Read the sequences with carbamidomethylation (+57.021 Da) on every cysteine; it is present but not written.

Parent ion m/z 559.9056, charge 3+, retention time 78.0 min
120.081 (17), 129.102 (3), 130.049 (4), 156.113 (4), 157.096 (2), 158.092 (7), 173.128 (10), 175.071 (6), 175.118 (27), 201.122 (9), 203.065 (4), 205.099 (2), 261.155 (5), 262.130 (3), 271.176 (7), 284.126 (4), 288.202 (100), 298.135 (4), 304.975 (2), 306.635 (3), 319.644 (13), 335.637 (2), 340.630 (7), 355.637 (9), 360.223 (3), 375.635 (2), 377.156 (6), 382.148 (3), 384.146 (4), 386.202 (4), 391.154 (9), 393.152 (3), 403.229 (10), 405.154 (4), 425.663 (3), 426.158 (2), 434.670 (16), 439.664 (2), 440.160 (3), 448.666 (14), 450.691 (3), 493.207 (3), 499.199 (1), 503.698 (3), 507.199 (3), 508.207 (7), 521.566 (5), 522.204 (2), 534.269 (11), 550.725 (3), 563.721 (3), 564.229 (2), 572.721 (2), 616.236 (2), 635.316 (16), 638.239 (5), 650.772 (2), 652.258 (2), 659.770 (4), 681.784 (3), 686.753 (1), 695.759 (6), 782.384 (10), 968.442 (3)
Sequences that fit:
1. DSLLQDGEFTMDLR, carrying a calcium ion in place of two protons (+37.947 Da) at an undetermined site, probability 90%
From protein: Profilin-1 (Pfn1, P62962)
Position in protein: 76-89
Protein's organism: Mus musculus
Precursor neutral mass: 1676.695 Da
Identified fragments: 120.081 is immonium F; 158.092 is y(1)-NH3; 173.128 is int SL-CO; 175.071 is a(2); 175.118 is y(1); 201.122 is int SL; 203.065 is b(2); 271.176 is y(2)-NH3; 288.202 is y(2); 298.135 is b(3)-H2O; 386.202 is y(3)-NH3; 403.229 is y(3); 508.207 is int LLQD[Cation:Ca]; 521.566 is y(13)^3; 534.269 is y(4); 616.236 is y(10)-H2O^2; 635.316 is y(5); 681.784 is y(11)^2; 782.384 is y(6); 968.442 is y(8)

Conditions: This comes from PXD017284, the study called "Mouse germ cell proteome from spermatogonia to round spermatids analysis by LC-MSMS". The analysed material came from Mus musculus. Sample conditions: material: male germ cells; fraction: fraction 1. Protease: trypsin. Acquisition: HCD on Q Exactive HF.